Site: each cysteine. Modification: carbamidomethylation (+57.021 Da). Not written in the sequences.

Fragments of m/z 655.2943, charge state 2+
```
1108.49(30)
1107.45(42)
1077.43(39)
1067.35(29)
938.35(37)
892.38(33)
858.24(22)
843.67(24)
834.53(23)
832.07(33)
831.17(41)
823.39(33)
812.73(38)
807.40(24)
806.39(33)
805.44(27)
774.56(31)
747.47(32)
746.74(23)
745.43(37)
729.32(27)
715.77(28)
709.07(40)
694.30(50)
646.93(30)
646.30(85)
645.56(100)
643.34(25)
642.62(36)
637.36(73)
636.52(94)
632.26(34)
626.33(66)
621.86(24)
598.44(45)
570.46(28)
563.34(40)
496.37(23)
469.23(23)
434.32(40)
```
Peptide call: EIEDEMESLSK, probability 99%
PTMs: none; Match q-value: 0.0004; Protein match: Complement component 1 Q subcomponent-binding protein, mitochondrial (A0A8W8MZ25); Residues: 75-85; Protein's organism: Magallana gigas; Observed mass: 1308.574 Da
Matched peaks:
```
1108.49(30) <?>
1107.45(42) <?>
1077.43(39) <?>
1067.35(29) <y9>
938.35(37) <y8>
892.38(33) <?>
858.24(22) <b7-H2O>
843.67(24) <?>
834.53(23) <?>
832.07(33) <?>
831.17(41) <?>
823.39(33) <y7>
812.73(38) <?>
807.40(24) <?>
806.39(33) <?>
805.44(27) <y7-H2O>
774.56(31) <?>
747.47(32) <?>
746.74(23) <?>
745.43(37) <?>
729.32(27) <b6-H2O>
715.77(28) <?>
709.07(40) <?>
694.30(50) <y6>
646.93(30) <?>
646.30(85) <precursor-H2O^2>
645.56(100) <?>
643.34(25) <?>
642.62(36) <?>
637.36(73) <?>
636.52(94) <?>
632.26(34) <?>
626.33(66) <?>
621.86(24) <?>
598.44(45) <?>
570.46(28) <?>
563.34(40) <y5>
496.37(23) <?>
469.23(23) <b4-H2O>
434.32(40) <y4>
```

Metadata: In terms of species, the sample is from Magallana gigas. Experimental condition: material: gill mitochondria; extract: phosphoprotein-enriched mitochondrial proteins. Peptides were generated by digestion with trypsin. Fragments were measured at unit resolution, so match them within 0.5 m/z.